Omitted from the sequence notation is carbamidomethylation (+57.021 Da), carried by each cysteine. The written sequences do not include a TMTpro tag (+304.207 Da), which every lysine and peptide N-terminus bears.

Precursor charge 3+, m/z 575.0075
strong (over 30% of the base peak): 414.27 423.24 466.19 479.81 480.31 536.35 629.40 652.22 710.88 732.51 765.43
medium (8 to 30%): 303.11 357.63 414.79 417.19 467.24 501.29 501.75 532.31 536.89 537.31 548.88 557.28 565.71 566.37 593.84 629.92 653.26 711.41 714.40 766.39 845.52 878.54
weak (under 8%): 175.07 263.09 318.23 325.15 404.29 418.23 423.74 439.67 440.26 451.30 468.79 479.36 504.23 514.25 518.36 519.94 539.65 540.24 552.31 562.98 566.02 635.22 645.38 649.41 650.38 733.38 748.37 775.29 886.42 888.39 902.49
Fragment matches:
- 175.07: y1 +R
- 303.11: y2 +Q
- 466.19: y3 +Y
- 652.22: y5 +DA
- 765.43: y6 +L
- 878.54: y7 +L
- 439.67: y7^2+
- 532.31: b3 +GAV
- 645.38: b4 +L
- 732.51: b5 +S
- 845.52: b6 +L
- 423.24: b6^2+
- 479.81: b7^2+ +L
- 536.35: b8^2+ +L
- 593.84: b9^2+ +D
- 629.40: b10^2+ +A
- 710.88: b11^2+ +Y
- 514.25: b3-H2O
- 714.40: b5-H2O
- 414.27: b6-H2O^2+
- 467.24: y3 13C
- 653.26: y5 13C
- 733.38: b5 13C
- 766.39: y6 13C
Possible sequences: {"GAVLSLLLDAYQR": "99%"}
PTMs: only the fixed ones
Elemental formula: C72[13C]7H132N18[15N]2O22
Precursor mass error: +0.4 ppm
Share of listed intensity explained: 63%
Backbone bonds with an ion: 10 of 12
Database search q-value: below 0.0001
Neutral mass: 1722.001 Da

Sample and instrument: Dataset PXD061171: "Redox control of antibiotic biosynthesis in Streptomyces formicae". Sampled organism(s): Streptomyces formicae. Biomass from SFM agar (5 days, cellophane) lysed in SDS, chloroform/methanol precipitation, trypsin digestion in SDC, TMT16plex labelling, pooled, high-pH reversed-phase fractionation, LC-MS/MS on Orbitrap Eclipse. Experimental condition: material: whole-cell biomass; medium: SFM agar; time: 5 days growth. Peptides were produced with trypsin as the protease. The measurements used Orbitrap Eclipse as the mass spectrometer and CID for fragmentation. Expect fragment mass errors of up to 0.5 m/z.